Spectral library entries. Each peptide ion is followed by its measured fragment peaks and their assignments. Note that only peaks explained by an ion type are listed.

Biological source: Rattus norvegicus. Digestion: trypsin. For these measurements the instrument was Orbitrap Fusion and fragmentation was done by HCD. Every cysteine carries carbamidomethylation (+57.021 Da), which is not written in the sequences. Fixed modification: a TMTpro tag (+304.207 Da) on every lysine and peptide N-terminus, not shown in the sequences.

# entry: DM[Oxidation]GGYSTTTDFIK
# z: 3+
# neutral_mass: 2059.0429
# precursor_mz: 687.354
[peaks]
m/z 120.0807: 20 [imm(F)];
m/z 136.0755: 44 [imm(Y)];
m/z 300.1186: 4 [int(TTD-H2O)];
m/z 305.2141: 18 [intact tag];
m/z 318.1292: 4 [int(TTD)];
m/z 420.2409: 16 [b1];
m/z 451.3195: 100 [y1];
m/z 564.4034: 42 [y2];
m/z 617.3206: 11 [b4-CH4SO];
m/z 624.2971: 5 [b3];
m/z 681.3190: 39 [b4];
m/z 711.4713: 13 [y3];
m/z 780.3840: 10 [b5-CH4SO];
m/z 816.3868: 8 [a5];
m/z 826.4986: 7 [y4];
m/z 844.3821: 27 [b5];
m/z 867.4152: 6 [b6-CH4SO];
m/z 913.4037: 6 [b6-H2O];
m/z 927.5451: 5 [y5];
m/z 931.4134: 9 [b6];
m/z 1032.4607: 5 [b7]
Reliability: 99%

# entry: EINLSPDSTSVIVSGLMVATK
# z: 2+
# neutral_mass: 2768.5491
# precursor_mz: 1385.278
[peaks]
m/z 213.0866: 6 [int(PD)];
m/z 258.1443: 5 [int(SGL)];
m/z 282.1082: 4 [int(SPD-H2O)];
m/z 300.1188: 8 [int(SPD)];
m/z 305.2140: 26 [intact tag];
m/z 401.1661: 6 [int(PDST)];
m/z 406.2617: 23 [a1];
m/z 434.2565: 100 [b1];
m/z 451.3195: 62 [y1];
m/z 488.1980: 4 [int(PDSTS)];
m/z 519.3458: 15 [a2];
m/z 547.3406: 47 [b2];
m/z 552.3670: 61 [y2];
m/z 587.2668: 9 [int(PDSTSV)];
m/z 605.3933: 5 [y3-H2O];
m/z 623.4040: 68 [y3];
m/z 633.3884: 10 [a3];
m/z 661.3832: 94 [b3];
m/z 722.4724: 31 [y4];
m/z 746.4725: 25 [a4];
m/z 774.4672: 67 [b4];
m/z 833.5041: 16 [a5];
m/z 843.4890: 16 [b5-H2O];
m/z 853.5120: 17 [y5];
m/z 861.4990: 85 [b5];
m/z 966.5956: 7 [y6];
m/z 1023.6181: 16 [y7];
m/z 1056.5580: 5 [b7-NH3];
m/z 1073.5780: 14 [b7];
m/z 1110.6503: 24 [y8];
m/z 1209.7183: 11 [y9];
m/z 1322.8032: 9 [y10];
m/z 1330.6797: 5 [b10-H2O];
m/z 1348.6880: 5 [b10];
m/z 1447.7545: 4 [b11];
m/z 1448.7617: 6 [b11 M+1]
Reliability: 99%